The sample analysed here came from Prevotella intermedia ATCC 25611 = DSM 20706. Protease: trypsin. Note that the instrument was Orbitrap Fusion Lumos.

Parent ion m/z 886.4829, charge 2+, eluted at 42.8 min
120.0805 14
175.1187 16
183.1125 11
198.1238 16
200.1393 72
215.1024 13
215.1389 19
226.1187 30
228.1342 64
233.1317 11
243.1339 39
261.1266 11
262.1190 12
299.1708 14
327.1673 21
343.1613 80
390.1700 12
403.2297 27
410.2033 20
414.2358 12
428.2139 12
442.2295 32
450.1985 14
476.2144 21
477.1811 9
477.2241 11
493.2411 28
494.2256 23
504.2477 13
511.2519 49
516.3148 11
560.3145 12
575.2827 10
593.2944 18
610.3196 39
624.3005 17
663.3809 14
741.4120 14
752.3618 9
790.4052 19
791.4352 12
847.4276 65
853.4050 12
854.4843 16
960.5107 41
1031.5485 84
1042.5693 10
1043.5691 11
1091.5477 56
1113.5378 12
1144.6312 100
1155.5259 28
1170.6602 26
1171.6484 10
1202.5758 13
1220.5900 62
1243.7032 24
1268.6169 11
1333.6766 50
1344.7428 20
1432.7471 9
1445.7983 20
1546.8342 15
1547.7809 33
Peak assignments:
175.1187 y1
198.1238 a2
226.1187 b2
299.1708 a3
327.1673 b3
410.2033 b4-H2O
428.2139 b4
511.2519 b5-H2O
560.3145 y5
610.3196 b6-H2O
741.4120 b7
790.4052 y7
847.4276 y8
960.5107 y9
1031.5485 y10
1144.6312 y11
1243.7032 y12
1344.7428 y13
1445.7983 y14
1546.8342 y15
Match: (+26)-QATTTVIALGTEGNTIR (fairly confident)
Error: +2.1 ppm; Bonds covered: 11 of 16; Precursor neutral mass: 1770.951 Da